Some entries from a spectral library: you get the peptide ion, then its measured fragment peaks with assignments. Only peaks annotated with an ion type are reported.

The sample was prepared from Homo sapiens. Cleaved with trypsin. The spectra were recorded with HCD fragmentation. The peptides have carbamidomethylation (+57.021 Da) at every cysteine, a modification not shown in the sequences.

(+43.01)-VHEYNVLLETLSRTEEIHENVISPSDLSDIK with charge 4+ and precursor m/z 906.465
260.1967(27%) "y2" / 280.1402(34%) "b2" / 409.1816(34%) "b3" / 462.2563(12%) "y4" / 575.3383(20%) "y5" / 777.4006(18%) "y7" / 779.3918(16%) "b19^3" / 817.4054(38%) "b20^3" / 850.4221(30%) "b21^3" / 870.9401(17%) "y30^4" /
871.1936(44%) "y30^4 iso1" / 871.4427(41%) "y23^3" / 874.4519(70%) "y8" / 902.2091(18%) "prec-NH3^4" / 961.4832(88%) "y9" / 978.9923(16%) "b16^2" / 1011.5146(25%) "b8" / 1035.5352(17%) "b17^2" / 1074.5668(100%) "y10" / 1115.2379(17%) "y29^3" /
1122.5498(13%) "b9-H2O" / 1173.6442(23%) "y11" / 1287.6779(32%) "y12" / 1416.7227(16%) "y13"
Confidence: firm

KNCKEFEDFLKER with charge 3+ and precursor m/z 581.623
102.0555(26%) "immonium E" / 112.0872(10%) "immonium R-NH3" / 120.0811(100%) "immonium F" / 133.0430(11%) "immonium C(cam)" / 158.0921(11%) "y1-NH3" / 175.1191(77%) "y1" / 226.1184(12%) "b2-NH3" / 304.1609(11%) "y2" / 432.2574(45%) "y3" / 545.3405(24%) "y4" /
642.3086(6%) "b5-H2O" / 675.3868(10%) "y5-NH3" / 692.4132(21%) "y5" / 807.4363(18%) "y6" / 936.4759(11%) "y7" / 1083.5457(12%) "y8" / 1212.5815(11%) "y9"
Confidence: firm